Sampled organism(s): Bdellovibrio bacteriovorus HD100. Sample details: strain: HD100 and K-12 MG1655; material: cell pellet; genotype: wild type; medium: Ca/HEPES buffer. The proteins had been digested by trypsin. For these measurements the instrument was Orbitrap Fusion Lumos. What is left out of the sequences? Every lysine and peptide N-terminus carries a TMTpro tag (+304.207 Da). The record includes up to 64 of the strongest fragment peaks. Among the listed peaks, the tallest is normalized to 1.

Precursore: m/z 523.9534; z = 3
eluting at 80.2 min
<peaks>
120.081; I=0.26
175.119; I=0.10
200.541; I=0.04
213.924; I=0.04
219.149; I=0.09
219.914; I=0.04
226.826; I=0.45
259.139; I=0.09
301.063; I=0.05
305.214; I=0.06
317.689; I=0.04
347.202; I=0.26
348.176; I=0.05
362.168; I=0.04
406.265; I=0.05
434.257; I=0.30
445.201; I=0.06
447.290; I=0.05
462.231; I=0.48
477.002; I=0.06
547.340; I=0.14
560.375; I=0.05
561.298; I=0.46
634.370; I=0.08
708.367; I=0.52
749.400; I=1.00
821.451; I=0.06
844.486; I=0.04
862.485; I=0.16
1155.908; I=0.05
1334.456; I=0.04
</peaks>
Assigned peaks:
* 175.119 = y1 +R
* 347.202 = y3 +AT
* 462.231 = y4 +D
* 561.298 = y5 +V
* 708.367 = y6 +F
* 821.451 = y7 +I
* 434.257 = b1 +E
* 547.340 = b2 +I
* 634.370 = b3 +S
* 749.400 = b4 +D
* 862.485 = b5 +I
* 259.139 = y2-NH3
* 445.201 = y4-NH3
* 406.265 = a1
* 362.168 = internal-FVD
* 120.081 = Imm-F
* 305.214 = tag ion
Rank 1: EISDIFVDATR
How sure: secure
PTMs: only the fixed ones | Chemical formula: C63[13C]7H113N15[15N]2O23 | Calculated mass: 1568.8371 Da | Precursor error: +0.8 ppm | Bond coverage: 9 of 10 | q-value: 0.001 | Protein match: Predicted Zn-dependent protease (Bd0700, Q6MPY8) | Residues: 119-129 | Neutral mass: 1568.838 Da | Residues the ladder does not order: A9-T10